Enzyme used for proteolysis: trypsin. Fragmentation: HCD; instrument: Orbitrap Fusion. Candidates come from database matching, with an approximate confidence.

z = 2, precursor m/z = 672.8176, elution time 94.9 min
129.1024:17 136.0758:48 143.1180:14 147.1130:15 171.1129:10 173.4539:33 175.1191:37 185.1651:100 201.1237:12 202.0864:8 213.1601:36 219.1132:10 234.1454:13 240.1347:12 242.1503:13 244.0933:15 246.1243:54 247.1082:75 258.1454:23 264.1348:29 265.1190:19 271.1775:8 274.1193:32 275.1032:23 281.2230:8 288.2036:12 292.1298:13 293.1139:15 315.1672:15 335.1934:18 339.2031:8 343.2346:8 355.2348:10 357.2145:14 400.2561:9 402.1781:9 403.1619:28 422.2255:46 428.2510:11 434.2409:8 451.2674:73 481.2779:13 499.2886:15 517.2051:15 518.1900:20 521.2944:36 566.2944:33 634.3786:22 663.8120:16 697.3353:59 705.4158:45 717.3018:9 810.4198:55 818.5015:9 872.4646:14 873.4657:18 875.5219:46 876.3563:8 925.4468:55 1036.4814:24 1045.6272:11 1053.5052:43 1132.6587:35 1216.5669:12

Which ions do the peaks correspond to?
175.1191  y(1) +R
288.2036  y(2) +I
451.2674  y(3) +Y
566.2944  y(4) +D
697.3353  y(5) +M
810.4198  y(6) +L
925.4468  y(7) +D
1053.5052  y(8) +Q
1216.5669  y(9) +Y
292.1298  b(2) +QY
271.1775  y(2)-NH3
434.2409  y(3)-NH3
1036.4814  y(8)-NH3
274.1193  b(2)-H2O
275.1032  b(2)-NH3
402.1781  b(3)-H2O
403.1619  b(3)-NH3
517.2051  b(4)-H2O
518.1900  b(4)-NH3
876.3563  b(7)-H2O
264.1348  a(2)
663.8120  precursor-H2O++
244.0933  int(QD)
136.0758  immonium Y

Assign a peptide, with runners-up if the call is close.
QYQDLMDYIR [very strong, 99%]
Likely co-fragmented peptide: VLSGLGIAIVSTSK, 2+, precursor 672.91. Ions: y(1) 147.1130, b(2) 213.1601, y(2) 234.1454, y(3) 335.1934, b(4) 357.2145, y(4) 422.2255, y(5) 521.2944, y(6) 634.3786, y(7) 705.4158, y(8) 818.5015, y(9) 875.5219, y(11) 1045.6272, y(12) 1132.6587